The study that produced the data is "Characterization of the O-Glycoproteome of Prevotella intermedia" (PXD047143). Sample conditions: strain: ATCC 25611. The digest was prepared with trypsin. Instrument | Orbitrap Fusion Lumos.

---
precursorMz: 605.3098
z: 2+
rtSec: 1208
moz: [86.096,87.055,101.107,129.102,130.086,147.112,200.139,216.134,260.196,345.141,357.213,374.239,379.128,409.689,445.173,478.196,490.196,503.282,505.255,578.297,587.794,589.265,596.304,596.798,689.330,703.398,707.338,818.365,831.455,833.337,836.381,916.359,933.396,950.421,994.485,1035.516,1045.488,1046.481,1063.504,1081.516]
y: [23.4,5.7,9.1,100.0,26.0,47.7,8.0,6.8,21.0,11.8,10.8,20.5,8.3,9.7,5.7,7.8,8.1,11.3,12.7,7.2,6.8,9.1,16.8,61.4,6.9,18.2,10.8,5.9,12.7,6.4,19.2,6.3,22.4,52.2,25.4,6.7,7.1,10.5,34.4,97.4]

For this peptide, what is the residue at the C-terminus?
Lysine (K).

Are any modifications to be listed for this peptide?
Yes. Mods: dioxidation on M3.

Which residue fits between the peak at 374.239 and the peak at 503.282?
Gap 129.043: glutamate (E), residue mass 129.043.

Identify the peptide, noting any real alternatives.
KSM(+31.99)QVTENIK - strong

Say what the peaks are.
147.112	y1
260.196	y2
374.239	y3
503.282	y4
703.398	y6
831.455	y7
994.485	y8
1081.516	y9
216.134	b2
707.338	b6
836.381	b7
950.421	b8
1063.504	b9
129.102	y1-H2O
130.086	y1-NH3
357.213	y3-NH3
490.196	b4-NH3
589.265	b5-NH3
689.330	b6-H2O
818.365	b7-H2O
409.689	b7-H2O^2
933.396	b8-NH3
1045.488	b9-H2O
1046.481	b9-NH3
101.107	a1
1035.516	a9
596.304	p-H2O^2
596.798	p-NH3^2
345.141	int TEN
379.128	int SM(+31.99)Q
478.196	int SM(+31.99)QV
86.096	L/I immonium
87.055	N immonium

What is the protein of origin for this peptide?
Dipeptidyl-peptidase (PI172_1995, A0AAD1F7Y0), residues 527 to 536.